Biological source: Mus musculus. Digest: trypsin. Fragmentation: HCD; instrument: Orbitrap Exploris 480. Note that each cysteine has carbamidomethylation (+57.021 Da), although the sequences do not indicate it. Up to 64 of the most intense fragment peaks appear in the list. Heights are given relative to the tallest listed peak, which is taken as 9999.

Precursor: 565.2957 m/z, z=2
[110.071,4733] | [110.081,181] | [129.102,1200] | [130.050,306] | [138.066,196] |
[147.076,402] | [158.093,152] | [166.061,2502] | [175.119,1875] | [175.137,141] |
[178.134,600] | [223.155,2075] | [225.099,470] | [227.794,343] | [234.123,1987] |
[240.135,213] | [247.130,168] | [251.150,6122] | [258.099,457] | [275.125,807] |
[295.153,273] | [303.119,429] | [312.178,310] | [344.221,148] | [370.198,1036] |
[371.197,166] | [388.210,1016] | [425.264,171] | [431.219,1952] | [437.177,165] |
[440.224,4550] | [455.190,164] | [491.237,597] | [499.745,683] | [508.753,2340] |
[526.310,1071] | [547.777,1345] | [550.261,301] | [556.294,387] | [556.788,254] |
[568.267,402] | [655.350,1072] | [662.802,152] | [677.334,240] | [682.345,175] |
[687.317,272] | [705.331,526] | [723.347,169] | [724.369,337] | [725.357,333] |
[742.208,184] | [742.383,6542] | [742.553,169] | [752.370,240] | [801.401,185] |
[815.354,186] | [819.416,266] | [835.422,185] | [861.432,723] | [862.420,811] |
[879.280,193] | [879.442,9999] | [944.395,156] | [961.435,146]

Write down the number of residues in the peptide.
9 amino acid residues.

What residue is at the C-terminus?
Arginine, R.

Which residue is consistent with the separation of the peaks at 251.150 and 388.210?
Between the peaks lies a gap of 137.060, matching histidine (H), for which the residue mass is 137.059.

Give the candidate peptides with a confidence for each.
- LHHSETLHR (very high)

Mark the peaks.
y1+ = 175.12, y2+ = 312.18, y3+ = 425.26, y4+ = 526.31, y5+ = 655.35, y6+ = 742.38, y7+ = 879.44, y7++ = 440.22, y8++ = 508.75, b2+ = 251.15, b3+ = 388.21, b6+ = 705.33, y1-NH3+ = 158.09, y2-NH3+ = 295.15, y6-H2O+ = 724.37, y6-NH3+ = 725.36, y7-H2O+ = 861.43, y7-NH3+ = 862.42, y7-H2O++ = 431.22, y8-H2O++ = 499.75, b3-H2O+ = 370.20, b6-H2O+ = 687.32, a2+ = 223.16, a6+ = 677.33, p-H2O++ = 556.29, p-NH3++ = 556.79, HS internal = 225.10, HH-CO internal = 247.13, HH internal = 275.13, HSET internal = 455.19, imm H = 110.07